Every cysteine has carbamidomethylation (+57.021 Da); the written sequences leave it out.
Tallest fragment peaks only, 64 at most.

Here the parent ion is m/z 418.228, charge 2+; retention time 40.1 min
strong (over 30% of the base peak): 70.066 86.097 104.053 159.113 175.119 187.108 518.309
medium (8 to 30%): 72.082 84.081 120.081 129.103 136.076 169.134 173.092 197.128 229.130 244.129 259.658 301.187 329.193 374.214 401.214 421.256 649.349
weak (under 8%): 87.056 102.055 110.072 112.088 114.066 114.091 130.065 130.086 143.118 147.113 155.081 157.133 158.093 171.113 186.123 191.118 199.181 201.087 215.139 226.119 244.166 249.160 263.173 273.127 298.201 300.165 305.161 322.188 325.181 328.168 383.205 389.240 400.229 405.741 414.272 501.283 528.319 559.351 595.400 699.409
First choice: SVMPVFR (99%)
Calculated monoisotopic mass: 834.4422 Da | Matched intensity: 62% | Cleavages seen: 5 of 6 | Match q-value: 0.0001 | Measured neutral mass: 834.441 Da | Order not fixed by the main ion series: S1-V2
Assigned peaks:
- 70.066: immonium P
- 72.082: immonium V
- 104.053: immonium M
- 112.088: immonium R-NH3
- 120.081: immonium F
- 158.093: y1-NH3
- 159.113: a2
- 169.134: int. PV-CO
- 175.119: y1
- 187.108: b2
- 197.128: int. PV
- 259.658: y4²⁺
- 305.161: y2-NH3
- 322.188: y2
- 325.181: y5²⁺
- 328.168: int. VMP
- 421.256: y3
- 501.283: y4-NH3
- 518.309: y4
- 649.349: y5

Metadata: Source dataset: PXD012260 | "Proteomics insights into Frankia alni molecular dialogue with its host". Sample organism: Frankia alni ACN14a. Sample details: strain: ACN14a. Digestion of the proteins employed trypsin. Mass spectrometer: Q Exactive.